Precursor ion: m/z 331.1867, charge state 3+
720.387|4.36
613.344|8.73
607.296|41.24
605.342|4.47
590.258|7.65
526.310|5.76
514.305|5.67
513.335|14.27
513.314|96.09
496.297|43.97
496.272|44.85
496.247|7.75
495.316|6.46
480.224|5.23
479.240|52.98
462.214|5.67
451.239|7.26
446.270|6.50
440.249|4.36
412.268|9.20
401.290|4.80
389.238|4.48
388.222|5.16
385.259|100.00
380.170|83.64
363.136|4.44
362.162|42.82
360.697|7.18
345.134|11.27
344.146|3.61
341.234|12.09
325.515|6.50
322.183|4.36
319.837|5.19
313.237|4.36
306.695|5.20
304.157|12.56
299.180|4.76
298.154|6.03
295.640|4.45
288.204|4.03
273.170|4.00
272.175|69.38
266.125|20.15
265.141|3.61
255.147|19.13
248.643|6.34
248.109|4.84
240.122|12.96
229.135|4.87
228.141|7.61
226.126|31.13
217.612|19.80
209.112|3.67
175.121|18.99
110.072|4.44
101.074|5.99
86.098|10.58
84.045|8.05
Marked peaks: 175.12 y1 +R; 272.18 y2 +P; 385.26 y3 +L; 513.31 y4 +Q; 306.70 y5++ +V; 266.13 b2 +HQ; 380.17 b3 +N; 479.24 b4 +V; 240.12 b4++; 607.30 b5 +Q; 304.16 b5++; 720.39 b6 +L; 360.70 b6++; 255.15 y2-NH3; 496.30 y4-NH3; 248.64 y4-NH3++; 362.16 b3-H2O; 363.14 b3-NH3; 462.21 b4-NH3; 590.26 b5-NH3; 295.64 b5-NH3++; 325.52 p-NH3+++; 84.05 Imm-Q-NH3; 86.10 Imm-L/I; 110.07 Imm-H
Assignment: HQNVQLPR (99%)
Chemical formula: C42H70N16O12
Bonds covered: 6 of 7
From protein: Polypyrimidine tract-binding protein 1 (PTBP1, P26599)
Protein's organism: Homo sapiens
Observed mass: 990.538 Da

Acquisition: This one is from Homo sapiens. Tryptic digest of 4 µg cell lysate injected directly onto a 2 m, 100 µm i.d. monolithic silica C18 capillary column; 8 h gradient at 500 nL/min; TripleTOF 5600. The sample: strain: 201B7 induced pluripotent stem cell line (passage 32); material: cell lysate tryptic digest. Peptides were produced with trypsin as the protease. Mass spectrometer: TripleTOF 5600.